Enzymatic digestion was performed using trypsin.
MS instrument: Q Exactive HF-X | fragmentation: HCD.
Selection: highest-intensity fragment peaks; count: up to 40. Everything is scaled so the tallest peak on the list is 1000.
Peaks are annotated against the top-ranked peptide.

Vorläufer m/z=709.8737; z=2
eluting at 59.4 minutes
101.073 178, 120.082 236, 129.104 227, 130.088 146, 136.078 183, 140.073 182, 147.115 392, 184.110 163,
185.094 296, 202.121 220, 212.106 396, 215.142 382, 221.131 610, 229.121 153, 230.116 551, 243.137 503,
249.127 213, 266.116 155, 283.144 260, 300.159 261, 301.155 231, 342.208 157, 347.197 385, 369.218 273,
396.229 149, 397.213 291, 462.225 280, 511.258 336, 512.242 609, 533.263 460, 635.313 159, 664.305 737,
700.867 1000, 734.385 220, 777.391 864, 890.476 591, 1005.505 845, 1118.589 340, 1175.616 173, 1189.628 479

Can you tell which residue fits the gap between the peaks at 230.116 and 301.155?
Taking the difference yields 71.039, in agreement with alanine (A), residue mass 71.037.

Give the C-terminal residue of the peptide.
K, lysine.

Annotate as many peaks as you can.
147.115 [y_1+ +K], 347.197 [y_3+ +AE], 462.225 [y_4+ +D], 533.263 [y_5+ +A], 664.305 [y_6+ +M], 777.391 [y_7+ +L], 890.476 [y_8+ +I], 1005.505 [y_9+ +D], 1118.589 [y_10+ +L], 1189.628 [y_11+ +A], 230.116 [b_2+ +QT], 301.155 [b_3+ +A], 129.104 [y_1-H2O+], 130.088 [y_1-NH3+], 212.106 [b_2-H2O+], 283.144 [b_3-H2O+], 396.229 [b_4-H2O+], 397.213 [b_4-NH3+], 511.258 [b_5-H2O+], 512.242 [b_5-NH3+], 101.073 [a_1+], 202.121 [a_2+], 700.867 [prec-H2O++], 229.121 [internal LD], 300.159 [internal ALD], 342.208 [internal LDI]

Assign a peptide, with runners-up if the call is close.
QTALDILMADAEK, 99%

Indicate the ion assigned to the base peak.
Peak at m/z 700.867, assigned prec-H2O++: the whole peptide after loss of water.

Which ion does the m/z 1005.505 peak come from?
The peak at m/z 1005.505 is y_9+: the last 9 residues (DILMADAEK), charge 1+.

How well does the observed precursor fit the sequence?
Calculation gives m/z 709.8634, hence an error of +14.5 ppm.

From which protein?
YlaN family protein (RAK27_16795, A0AAW9JXJ4, Carnobacterium maltaromaticum), residues 8 to 20.